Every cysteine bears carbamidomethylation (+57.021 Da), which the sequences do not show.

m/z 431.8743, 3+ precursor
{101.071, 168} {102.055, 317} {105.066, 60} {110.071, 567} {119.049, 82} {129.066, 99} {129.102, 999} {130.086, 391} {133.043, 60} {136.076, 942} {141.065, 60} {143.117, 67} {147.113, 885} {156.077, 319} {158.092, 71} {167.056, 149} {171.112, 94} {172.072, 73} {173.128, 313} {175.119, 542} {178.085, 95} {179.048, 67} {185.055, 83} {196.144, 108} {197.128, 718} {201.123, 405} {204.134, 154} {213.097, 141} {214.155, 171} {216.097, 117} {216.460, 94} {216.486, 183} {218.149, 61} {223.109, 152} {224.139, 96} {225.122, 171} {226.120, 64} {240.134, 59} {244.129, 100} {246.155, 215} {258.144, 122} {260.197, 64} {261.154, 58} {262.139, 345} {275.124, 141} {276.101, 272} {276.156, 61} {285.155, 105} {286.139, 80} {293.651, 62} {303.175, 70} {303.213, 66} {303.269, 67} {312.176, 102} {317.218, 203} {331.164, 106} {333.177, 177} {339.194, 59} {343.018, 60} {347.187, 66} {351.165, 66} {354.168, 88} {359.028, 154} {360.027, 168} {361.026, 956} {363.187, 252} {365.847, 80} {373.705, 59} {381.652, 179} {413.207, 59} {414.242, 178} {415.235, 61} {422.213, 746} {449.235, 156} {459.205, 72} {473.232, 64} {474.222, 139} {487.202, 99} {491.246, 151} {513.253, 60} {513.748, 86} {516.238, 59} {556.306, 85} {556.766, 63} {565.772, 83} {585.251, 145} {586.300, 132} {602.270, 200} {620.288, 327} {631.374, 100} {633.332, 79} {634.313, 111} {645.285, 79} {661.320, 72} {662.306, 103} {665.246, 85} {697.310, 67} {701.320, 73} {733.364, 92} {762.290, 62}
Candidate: YSQTIDHHHR
Confidence: very high, 99%
Modifications: none | Molecular formula: C55H80N20O17 | Calculated monoisotopic mass: 1292.6010 Da | Error: +0.0 ppm | Explained intensity: 20% | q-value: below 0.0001 | Order taken from the database: S2-I5
Marked peaks: 175.12 [y1]; 312.18 [y2]; 449.24 [y3]; 225.12 [y3++]; 586.30 [y4]; 293.65 [y4++]; 701.32 [y5]; 351.17 [y5++]; 565.77 [y9++]; 158.09 [y1-NH3]; 513.25 [y8-H2O++]; 513.75 [y8-NH3++]; 556.77 [y9-H2O++]; 223.11 [a2]; 101.07 [imm Q]; 110.07 [imm H]; 136.08 [imm Y]

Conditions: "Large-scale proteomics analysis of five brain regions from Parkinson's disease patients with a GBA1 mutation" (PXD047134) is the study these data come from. This one is from Homo sapiens. The enzyme used for digestion was trypsin. The peptide ions were fragmented by HCD; the mass spectrometer was Q Exactive HF.